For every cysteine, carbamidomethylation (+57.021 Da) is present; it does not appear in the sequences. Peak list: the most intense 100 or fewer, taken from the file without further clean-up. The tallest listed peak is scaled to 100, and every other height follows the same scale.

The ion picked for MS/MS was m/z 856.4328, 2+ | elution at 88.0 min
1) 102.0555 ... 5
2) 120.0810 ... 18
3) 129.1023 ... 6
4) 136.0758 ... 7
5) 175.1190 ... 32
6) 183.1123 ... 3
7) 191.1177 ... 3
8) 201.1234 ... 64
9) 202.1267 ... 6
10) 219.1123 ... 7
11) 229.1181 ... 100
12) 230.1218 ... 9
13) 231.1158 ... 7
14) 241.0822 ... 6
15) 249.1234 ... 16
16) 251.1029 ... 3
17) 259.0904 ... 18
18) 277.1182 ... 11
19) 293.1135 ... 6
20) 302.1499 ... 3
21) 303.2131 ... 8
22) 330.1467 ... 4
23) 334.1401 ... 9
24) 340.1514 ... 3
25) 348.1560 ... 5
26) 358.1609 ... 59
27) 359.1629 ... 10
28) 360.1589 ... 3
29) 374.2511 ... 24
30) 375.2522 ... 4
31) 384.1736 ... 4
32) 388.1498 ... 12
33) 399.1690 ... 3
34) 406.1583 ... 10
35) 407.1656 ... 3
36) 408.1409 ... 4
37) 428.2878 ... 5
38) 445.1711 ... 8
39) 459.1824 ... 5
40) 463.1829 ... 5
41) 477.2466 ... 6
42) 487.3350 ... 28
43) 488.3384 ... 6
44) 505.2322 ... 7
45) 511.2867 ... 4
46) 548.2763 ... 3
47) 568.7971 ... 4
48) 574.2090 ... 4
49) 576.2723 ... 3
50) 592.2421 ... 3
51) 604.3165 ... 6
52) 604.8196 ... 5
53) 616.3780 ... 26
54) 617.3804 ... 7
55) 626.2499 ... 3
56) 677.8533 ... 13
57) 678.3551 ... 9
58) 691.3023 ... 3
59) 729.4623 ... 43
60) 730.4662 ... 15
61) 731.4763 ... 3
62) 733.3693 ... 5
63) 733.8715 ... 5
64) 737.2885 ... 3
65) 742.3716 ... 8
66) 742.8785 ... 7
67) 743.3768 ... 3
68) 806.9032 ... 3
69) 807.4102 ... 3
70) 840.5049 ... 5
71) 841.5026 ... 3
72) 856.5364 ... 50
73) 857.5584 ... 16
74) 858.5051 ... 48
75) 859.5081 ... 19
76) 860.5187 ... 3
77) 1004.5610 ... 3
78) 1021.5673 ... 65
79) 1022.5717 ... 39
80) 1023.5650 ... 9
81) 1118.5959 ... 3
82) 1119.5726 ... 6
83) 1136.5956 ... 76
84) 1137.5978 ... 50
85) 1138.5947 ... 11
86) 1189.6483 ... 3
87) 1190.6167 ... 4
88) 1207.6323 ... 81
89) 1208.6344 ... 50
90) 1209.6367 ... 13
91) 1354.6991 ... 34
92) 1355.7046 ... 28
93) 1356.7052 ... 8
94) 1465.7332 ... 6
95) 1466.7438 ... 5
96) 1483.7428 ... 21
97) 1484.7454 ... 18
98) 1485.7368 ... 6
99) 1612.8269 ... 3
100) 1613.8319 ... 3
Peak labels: 175.12 -> y1, 303.21 -> y2, 374.25 -> y3, 487.34 -> y4, 616.38 -> y5, 729.46 -> y6, 858.51 -> y7, 1021.57 -> y8, 511.29 -> y8++, 1136.60 -> y9, 568.80 -> y9++, 1207.63 -> y10, 604.32 -> y10++, 1354.70 -> y11, 677.85 -> y11++, 1483.74 -> y12, 742.37 -> y12++, 806.90 -> y13++, 229.12 -> b2, 358.16 -> b3, 505.23 -> b4, 576.27 -> b5, 1119.57 -> y9-NH3, 1465.73 -> y12-H2O, 733.37 -> y12-H2O++, 340.15 -> b3-H2O, 201.12 -> a2, 191.12 -> int(FA-CO), 219.11 -> int(FA), 241.08 -> int(EE-H2O), 249.12 -> int(EF-CO), 259.09 -> int(EE), 277.12 -> int(EF), 293.11 -> int(YE), 330.15 -> int(EFA-H2O), 334.14 -> int(FAD), 348.16 -> int(EFA), 388.15 -> int(EEF-H2O), 406.16 -> int(EEF), 408.14 -> int(DYE), 463.18 -> int(EFAD), 102.06 -> E immonium, 120.08 -> F immonium, 136.08 -> Y immonium, 202.13 -> a2 isotope, 230.12 -> b2 isotope, 359.16 -> b3 isotope, 375.25 -> y3 isotope, 407.17 -> int(EEF) isotope, 488.34 -> y4 isotope, 604.82 -> y10++ isotope, 617.38 -> y5 isotope, 678.36 -> y11++ isotope, 730.47 -> y6 isotope, 731.48 -> y6 2nd isotope, 733.87 -> y12-H2O++ isotope, 742.88 -> y12++ isotope, 743.38 -> y12++ 2nd isotope, 807.41 -> y13++ isotope, 859.51 -> y7 isotope, 860.52 -> y7 2nd isotope, 1022.57 -> y8 isotope, 1137.60 -> y9 isotope, 1138.59 -> y9 2nd isotope, 1208.63 -> y10 isotope, 1209.64 -> y10 2nd isotope, 1355.70 -> y11 isotope, 1356.71 -> y11 2nd isotope, 1466.74 -> y12-H2O isotope, 1484.75 -> y12 isotope, 1485.74 -> y12 2nd isotope
Candidate sequences:
#1 VEEFADYELEIAKR	high, 99%
PTMs: none | Chemical formula: C77H118N18O26 | Calculated monoisotopic mass: 1710.8465 Da | Bond coverage: 13 of 13 | Source protein: DUF1104 domain-containing protein (HCBAA847_1131, A0AAI8QH49) | Protein positions: 44-57 | Precursor neutral mass: 1710.851 Da | Residues the ladder does not order: none

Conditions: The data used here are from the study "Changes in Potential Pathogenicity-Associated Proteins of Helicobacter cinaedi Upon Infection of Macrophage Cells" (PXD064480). In terms of species, the sample is from Helicobacter cinaedi CCUG 18818 = ATCC BAA-847. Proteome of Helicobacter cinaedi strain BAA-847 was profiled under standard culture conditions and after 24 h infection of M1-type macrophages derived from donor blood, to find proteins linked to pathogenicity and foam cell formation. The sample: strain: ATCC BAA-847. Digestion protease: trypsin. Spectra were acquired on Q Exactive HF.